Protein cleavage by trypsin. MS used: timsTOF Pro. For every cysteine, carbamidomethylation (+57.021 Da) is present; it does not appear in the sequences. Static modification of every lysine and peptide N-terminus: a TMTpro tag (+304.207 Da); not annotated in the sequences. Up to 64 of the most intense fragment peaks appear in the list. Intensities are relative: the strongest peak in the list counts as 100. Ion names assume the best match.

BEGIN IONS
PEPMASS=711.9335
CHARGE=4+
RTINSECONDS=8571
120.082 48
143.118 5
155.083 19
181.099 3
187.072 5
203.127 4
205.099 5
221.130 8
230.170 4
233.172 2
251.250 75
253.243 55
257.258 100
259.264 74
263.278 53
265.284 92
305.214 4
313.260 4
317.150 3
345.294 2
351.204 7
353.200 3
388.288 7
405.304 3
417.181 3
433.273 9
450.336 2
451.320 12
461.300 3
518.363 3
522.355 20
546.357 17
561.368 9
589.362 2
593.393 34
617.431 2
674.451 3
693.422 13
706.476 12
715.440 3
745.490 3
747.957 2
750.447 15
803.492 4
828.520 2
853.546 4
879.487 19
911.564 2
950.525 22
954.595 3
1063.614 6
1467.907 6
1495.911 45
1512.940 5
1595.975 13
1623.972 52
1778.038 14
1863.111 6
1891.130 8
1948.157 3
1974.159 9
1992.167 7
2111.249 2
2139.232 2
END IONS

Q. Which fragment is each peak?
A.
  451.320 y1 +K
  522.355 y2 +A
  593.393 y3 +A
  706.476 y4 +I
  853.546 y5 +F
  954.595 y6 +T
  433.273 b1 +Q
  546.357 b2 +I
  693.422 b3 +F
  750.447 b4 +G
  879.487 b5 +E
  950.525 b6 +A
  1063.614 b7 +I
  1495.911 b8 +K
  1623.972 b9 +Q
  1778.038 b11 +PG
  1891.130 b12 +I
  1992.167 b13 +T
  2139.232 b14 +F
  803.492 b9-H2O(2+)
  1974.159 b13-H2O
  518.363 a2
  1467.907 a8
  1595.975 a9
  2111.249 a14
  617.431 int AIK
  674.451 int IKQ
  715.440 int KQPG
  745.490 int AIKQ
  120.082 immonium F
  305.214 cleaved tag

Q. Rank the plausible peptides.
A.
1. QIFGEAIKQPGITFIAAK: confident, 99%